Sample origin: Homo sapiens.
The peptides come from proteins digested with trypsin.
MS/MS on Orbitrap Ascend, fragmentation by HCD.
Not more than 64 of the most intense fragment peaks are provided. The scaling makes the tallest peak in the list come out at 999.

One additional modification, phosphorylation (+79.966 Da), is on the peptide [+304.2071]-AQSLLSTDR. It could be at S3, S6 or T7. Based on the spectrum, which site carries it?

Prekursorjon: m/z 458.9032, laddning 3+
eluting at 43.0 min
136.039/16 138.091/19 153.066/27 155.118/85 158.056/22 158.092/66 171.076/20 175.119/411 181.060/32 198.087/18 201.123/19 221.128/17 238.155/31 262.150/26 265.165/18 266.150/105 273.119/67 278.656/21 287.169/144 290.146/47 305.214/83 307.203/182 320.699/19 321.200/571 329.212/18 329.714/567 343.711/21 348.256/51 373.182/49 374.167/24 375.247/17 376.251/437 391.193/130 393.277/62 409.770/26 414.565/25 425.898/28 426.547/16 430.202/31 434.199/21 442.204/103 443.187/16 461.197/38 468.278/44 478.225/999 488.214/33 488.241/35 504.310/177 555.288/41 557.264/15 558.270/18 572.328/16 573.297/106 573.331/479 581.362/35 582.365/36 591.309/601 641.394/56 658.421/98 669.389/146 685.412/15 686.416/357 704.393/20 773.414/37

S3 accounts for y4+ at 478.225, y5+ at 591.309 and y6+ at 704.393, which S6 cannot do. Modification at S3 explains y3+ at 391.193, y4+ at 478.225 and y5+ at 591.309; modification at T7 does not. With the modification at S3, the peptide reads [+304.2071]-AQS[+79.9663]LLSTDR.

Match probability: 99%
Fragment annotation:
- y1-NH3+, 158.092
- y1+, 175.119
- int(LS), 201.123
- y2-NH3+, 273.119
- y2+, 290.146
- tag ion, 305.214
- a1+, 348.256
- y3-H2O+, 373.182
- y3-NH3+, 374.167
- b1+, 376.251
- y3+, 391.193
- y4-NH3+, 461.197
- y4+, 478.225
- b2+, 504.310
- y5-H2O+, 573.297
- b3-H3PO4+, 573.331
- y5+, 591.309
- b4-H3PO4+, 686.416
- y6+, 704.393
- y7-H3PO4+, 773.414